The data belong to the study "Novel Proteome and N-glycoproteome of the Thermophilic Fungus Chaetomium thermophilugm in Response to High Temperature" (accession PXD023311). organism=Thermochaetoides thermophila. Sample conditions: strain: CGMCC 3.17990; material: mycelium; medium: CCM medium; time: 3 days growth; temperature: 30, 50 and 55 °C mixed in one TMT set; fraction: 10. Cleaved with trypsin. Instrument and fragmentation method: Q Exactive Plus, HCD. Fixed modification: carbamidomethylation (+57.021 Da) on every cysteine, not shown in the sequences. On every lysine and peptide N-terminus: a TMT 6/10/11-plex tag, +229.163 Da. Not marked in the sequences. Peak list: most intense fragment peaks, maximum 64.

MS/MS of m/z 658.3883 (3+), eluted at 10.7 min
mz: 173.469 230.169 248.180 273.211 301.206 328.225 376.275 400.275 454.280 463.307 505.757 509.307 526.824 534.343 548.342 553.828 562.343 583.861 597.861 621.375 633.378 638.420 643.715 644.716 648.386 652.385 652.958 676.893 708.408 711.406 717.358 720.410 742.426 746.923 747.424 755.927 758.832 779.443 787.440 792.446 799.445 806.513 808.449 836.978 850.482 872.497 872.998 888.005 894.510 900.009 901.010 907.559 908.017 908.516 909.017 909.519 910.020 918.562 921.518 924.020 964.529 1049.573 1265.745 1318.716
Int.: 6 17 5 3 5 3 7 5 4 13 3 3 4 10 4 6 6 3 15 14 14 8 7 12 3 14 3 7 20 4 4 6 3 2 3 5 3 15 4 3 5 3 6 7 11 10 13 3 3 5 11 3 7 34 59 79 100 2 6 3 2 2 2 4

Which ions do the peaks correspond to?
230.169 -> whole tag, 273.211 -> a1, 301.206 -> b1, 328.225 -> b4^2, 376.275 -> y1, 400.275 -> b2, 454.280 -> b7-NH3^2, 463.307 -> y2, 526.824 -> b8^2, 534.343 -> y3, 553.828 -> b9-NH3^2, 562.343 -> b9^2, 597.861 -> b10^2, 621.375 -> y4, 633.378 -> b11^2, 638.420 -> b4-NH3, 652.385 -> prec-H2O^3, 676.893 -> b12^2, 708.408 -> y5, 711.406 -> b13-H2O^2, 720.410 -> b13^2, 746.923 -> b14-H2O^2, 747.424 -> b14-H2O^2 iso1, 755.927 -> b14^2, 779.443 -> y6, 787.440 -> y14^2, 799.445 -> b15^2, 806.513 -> b6-NH3, 836.978 -> y15^2, 850.482 -> y7, 907.559 -> b7-NH3, 921.518 -> y8, 1049.573 -> y9, 1265.745 -> b11, 1318.716 -> y12

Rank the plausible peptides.
AVVRPATQAAASSASK 0.99